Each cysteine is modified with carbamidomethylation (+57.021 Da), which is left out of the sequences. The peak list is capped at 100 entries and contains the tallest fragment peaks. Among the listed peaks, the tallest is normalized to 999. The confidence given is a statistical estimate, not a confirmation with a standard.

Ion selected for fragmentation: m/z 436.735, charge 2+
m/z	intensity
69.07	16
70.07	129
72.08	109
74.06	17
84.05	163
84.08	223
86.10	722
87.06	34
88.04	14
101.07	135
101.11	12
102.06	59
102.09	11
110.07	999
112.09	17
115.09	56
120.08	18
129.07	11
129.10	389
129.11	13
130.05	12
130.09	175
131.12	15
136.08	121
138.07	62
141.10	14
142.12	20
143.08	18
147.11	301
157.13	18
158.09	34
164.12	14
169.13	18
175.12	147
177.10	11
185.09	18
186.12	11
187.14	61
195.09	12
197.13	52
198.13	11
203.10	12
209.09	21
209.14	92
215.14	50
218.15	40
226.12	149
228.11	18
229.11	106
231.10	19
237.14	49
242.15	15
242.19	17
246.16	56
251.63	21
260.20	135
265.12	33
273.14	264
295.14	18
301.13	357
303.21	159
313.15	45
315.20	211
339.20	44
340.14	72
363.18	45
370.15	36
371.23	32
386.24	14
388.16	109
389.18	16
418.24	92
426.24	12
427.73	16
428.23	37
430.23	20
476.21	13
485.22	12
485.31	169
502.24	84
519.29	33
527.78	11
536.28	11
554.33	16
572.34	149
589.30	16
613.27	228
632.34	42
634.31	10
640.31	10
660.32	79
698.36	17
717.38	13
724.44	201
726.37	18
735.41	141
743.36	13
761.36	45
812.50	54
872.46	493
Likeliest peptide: HYSPQLK
Estimated probability: 0.99
Modified residues: none
Backbone bonds with an ion: 5 of 6
Protein's organism: Sordaria macrospora
Measured neutral mass: 871.455 Da
Order not shown by the fragments: P4-Q5
Assigned peaks: 110.07 (immonium H), 86.10 (immonium L/I), 872.46 (parent), 129.10 (y1-H2O), 301.13 (b2), 147.11 (y1), 273.14 (a2), 613.27 (b5), 84.08 (immonium K-NH3), 130.09 (y1-NH3), 485.31 (y4), 84.05 (immonium Q-NH3), 572.34 (y5), 226.12 (int PQ), 735.41 (y6), 101.07 (immonium Q), 260.20 (y2), 70.07 (immonium P), 136.08 (immonium Y), 388.16 (b3), 313.15 (int SPQ), 339.20 (int PQL), 370.15 (b3-H2O), 371.23 (y3-NH3), 295.14 (int SPQ-H2O), 185.09 (int SP), 242.19 (y2-H2O), 554.33 (y5-H2O), 427.73 (parent-H2O 2+), 242.15 (int QL), 476.21 (int YSPQ), 101.11 (immonium K), 426.24 (int SPQL), 198.13 (int PQ-CO)

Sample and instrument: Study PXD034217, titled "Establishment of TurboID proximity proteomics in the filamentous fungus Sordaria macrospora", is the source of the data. The biological material was derived from Sordaria macrospora. Sample details: material: mycelium; medium: Sordaria Westergaard's medium with 50 nM biotin and 40 mg/L arginine; time: 4 days growth; treatment: biotin boost 10 µM, 30 min; extract: biotin affinity purification (Strep-Tactin). Protein cleavage by trypsin. For these measurements the instrument was Q Exactive HF. Processing: isotope clusters collapsed and converted to charge 1; other peaks left as measured.